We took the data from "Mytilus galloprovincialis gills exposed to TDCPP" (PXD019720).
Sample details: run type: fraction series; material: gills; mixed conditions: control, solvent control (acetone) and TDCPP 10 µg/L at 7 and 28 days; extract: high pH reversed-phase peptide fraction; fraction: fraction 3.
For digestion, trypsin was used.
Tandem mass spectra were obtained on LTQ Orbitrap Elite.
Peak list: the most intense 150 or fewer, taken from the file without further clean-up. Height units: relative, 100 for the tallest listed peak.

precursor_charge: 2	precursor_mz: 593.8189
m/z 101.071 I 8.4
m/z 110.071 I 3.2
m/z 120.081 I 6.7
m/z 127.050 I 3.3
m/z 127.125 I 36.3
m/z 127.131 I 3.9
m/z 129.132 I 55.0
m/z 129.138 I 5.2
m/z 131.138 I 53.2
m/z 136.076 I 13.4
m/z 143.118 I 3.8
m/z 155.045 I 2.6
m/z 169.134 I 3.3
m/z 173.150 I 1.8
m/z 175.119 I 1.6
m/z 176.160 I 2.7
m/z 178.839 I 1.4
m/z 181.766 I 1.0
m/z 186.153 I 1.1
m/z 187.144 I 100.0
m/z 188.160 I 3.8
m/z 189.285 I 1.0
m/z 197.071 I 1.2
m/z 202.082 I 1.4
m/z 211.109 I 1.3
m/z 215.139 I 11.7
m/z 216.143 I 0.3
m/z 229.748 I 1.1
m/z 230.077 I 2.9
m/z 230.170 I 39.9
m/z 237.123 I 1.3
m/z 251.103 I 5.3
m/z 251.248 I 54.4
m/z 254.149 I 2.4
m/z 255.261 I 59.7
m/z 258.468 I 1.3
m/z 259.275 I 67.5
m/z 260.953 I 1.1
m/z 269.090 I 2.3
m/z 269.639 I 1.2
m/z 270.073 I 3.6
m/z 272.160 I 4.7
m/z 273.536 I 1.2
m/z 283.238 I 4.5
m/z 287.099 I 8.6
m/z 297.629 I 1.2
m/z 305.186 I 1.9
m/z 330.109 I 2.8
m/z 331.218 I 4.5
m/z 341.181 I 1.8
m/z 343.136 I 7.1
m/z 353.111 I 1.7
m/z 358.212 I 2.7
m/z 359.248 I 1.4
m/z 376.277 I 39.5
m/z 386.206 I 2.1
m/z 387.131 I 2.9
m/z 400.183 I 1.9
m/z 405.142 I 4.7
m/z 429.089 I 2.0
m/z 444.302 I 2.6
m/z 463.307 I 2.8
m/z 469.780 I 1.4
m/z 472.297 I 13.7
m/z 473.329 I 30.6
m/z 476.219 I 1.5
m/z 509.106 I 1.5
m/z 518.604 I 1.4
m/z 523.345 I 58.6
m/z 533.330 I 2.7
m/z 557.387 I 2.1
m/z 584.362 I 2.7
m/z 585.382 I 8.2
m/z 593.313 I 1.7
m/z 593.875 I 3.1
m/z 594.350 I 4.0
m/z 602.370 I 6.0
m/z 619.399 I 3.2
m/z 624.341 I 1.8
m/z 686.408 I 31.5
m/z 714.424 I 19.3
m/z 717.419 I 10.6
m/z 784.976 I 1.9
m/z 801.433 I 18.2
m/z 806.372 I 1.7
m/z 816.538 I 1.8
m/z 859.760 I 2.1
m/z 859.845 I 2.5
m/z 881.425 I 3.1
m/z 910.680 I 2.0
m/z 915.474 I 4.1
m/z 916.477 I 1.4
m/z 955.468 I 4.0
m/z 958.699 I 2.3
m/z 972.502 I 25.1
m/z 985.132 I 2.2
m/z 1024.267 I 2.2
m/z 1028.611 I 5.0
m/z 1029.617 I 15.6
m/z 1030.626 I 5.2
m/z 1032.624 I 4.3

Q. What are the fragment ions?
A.
m/z 376.277: y(1) +K[+229.1629]
m/z 523.345: y(2) +F
m/z 686.408: y(3) +Y
m/z 801.433: y(4) +D
m/z 915.474: y(5) +N
m/z 972.502: y(6) +G
m/z 215.139: b(2) +TL
m/z 272.160: b(3) +G
m/z 386.206: b(4) +N
m/z 359.248: y(1)-NH3
m/z 955.468: y(6)-NH3
m/z 254.149: b(3)-H2O
m/z 187.144: a(2)
m/z 358.212: a(4)
m/z 287.099: internal-GND
m/z 400.183: internal-LGND
m/z 120.081: imm(F)
m/z 136.076: imm(Y)
m/z 230.170: cleaved tag
m/z 127.125: reporter ion
m/z 127.131: reporter ion
m/z 129.132: reporter ion
m/z 129.138: reporter ion
m/z 131.138: reporter ion
m/z 216.143: b(2) 13C
m/z 916.477: y(5) 13C

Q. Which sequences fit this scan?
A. TLGNDYFK[+229.1629]
Confidence: very strong, 99%
Runners-up: none found

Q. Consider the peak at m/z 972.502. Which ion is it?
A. The ion observed at m/z 972.502 is y(6). It represents the last 6 residues (GNDYFK), charge 1+.

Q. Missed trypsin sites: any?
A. Missed cleavages: none.